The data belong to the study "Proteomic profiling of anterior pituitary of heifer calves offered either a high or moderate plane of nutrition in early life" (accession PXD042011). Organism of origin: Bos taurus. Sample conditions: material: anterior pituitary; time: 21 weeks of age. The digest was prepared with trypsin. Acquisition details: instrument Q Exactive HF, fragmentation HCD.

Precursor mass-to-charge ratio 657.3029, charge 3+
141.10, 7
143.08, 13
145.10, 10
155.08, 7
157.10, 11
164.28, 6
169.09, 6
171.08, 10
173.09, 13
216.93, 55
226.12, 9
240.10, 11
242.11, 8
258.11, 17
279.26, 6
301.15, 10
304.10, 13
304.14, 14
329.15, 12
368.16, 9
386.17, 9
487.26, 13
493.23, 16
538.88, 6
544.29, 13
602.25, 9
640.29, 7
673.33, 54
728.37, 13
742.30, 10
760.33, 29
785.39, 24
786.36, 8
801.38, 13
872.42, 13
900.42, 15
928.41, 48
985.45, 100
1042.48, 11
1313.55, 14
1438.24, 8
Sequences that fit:
- SGDRGETGPAGP(+15.99)SGAP(+15.99)GPAGSR: 0.40
Annotation: b11 at 985.45 | b10 at 928.41 | b8 at 760.33 | y9 at 785.39 | internal-GP(+15.99)S at 258.11 | y11^2 at 493.23 | a10 at 900.42 | b15 at 1313.55 | y5 at 487.26 | y8 at 728.37 | y10 at 872.42 | internal-GP(+15.99)-28 at 143.08 | y6 at 544.29 | internal-AGP(+15.99)S at 329.15 | y12 at 1042.48 | internal-GP(+15.99)S-18 at 240.10 | internal-GP(+15.99) at 171.08 | b8-18 at 742.30 | internal-GPA at 226.12 | b6 at 602.25 | internal-AGP(+15.99) at 242.11 | internal-GP at 155.08